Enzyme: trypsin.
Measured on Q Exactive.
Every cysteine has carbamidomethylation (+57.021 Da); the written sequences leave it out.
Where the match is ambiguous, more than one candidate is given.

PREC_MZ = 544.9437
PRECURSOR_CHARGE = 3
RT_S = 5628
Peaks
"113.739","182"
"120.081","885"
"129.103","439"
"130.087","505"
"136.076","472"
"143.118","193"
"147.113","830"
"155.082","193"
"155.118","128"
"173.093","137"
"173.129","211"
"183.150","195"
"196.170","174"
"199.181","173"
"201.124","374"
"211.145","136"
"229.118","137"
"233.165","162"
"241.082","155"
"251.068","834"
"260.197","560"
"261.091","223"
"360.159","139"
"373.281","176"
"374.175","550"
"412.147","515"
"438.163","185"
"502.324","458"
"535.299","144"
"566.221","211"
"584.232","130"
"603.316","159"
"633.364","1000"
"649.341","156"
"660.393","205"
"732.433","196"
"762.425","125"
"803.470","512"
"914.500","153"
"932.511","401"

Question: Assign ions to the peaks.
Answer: 129.10 = y1-18; 130.09 = y1-17; 147.11 = y1; 155.08 = internal AT-18; 173.09 = internal AT; 173.13 = internal TV-28; 201.12 = internal TV; 229.12 = internal VE; 241.08 = b2-18; 260.20 = y2; 261.09 = internal ME; 360.16 = internal VME; 373.28 = y3; 374.18 = internal MEL; 412.15 = b4-18; 502.32 = y4; 584.23 = b6-18; 633.36 = y5; 732.43 = y6; 803.47 = y7; 914.50 = y8-18; 932.51 = y8

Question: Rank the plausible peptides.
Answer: EENGATVEAVMELIK (very strong)

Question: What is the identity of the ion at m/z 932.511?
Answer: The ion y8 gives the peak at m/z 932.511; it corresponds to the last 8 residues (EAVMELIK), charge 1+.

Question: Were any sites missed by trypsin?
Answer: No.